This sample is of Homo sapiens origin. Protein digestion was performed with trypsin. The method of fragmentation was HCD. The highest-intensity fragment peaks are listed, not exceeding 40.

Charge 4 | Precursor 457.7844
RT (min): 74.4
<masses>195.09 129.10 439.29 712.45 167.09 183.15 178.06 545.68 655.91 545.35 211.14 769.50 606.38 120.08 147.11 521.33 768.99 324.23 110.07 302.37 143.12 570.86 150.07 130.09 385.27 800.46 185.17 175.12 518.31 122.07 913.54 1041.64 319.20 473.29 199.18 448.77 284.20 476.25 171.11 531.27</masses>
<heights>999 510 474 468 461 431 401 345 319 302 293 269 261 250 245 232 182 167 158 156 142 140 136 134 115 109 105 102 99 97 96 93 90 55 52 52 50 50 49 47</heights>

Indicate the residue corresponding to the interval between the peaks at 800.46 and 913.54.
The difference is 113.08, which corresponds to leucine or isoleucine (L/I), residue mass 113.08.

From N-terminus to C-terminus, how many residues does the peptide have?
It has 17 residues.

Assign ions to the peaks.
110.07,Imm-H
129.10,y1-H2O
130.09,y1-NH3
143.12,int VA-CO
147.11,y1
167.09,a2
171.11,int VA
183.15,int PL-CO
195.09,b2
211.14,int PL
284.20,int LVA
319.20,y3
324.23,int PLL
518.31,b5
521.33,y9(2+)
531.27,y5
545.35,y15(3+)
545.68,y15(3+) iso1
570.86,y10(2+)
606.38,y11(2+)
655.91,y12(2+)
712.45,y13(2+)
768.99,y14(2+)
769.50,y14(2+) iso1
800.46,y7
913.54,y8
1041.64,y9

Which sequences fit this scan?
GHPLLVAVKILRPDATK (confident, 99%)

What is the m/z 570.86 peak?
m/z: 570.86 | Ion: y10(2+) | Description: the last 10 residues (VKILRPDATK), charge 2+

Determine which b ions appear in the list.
b2 and b5.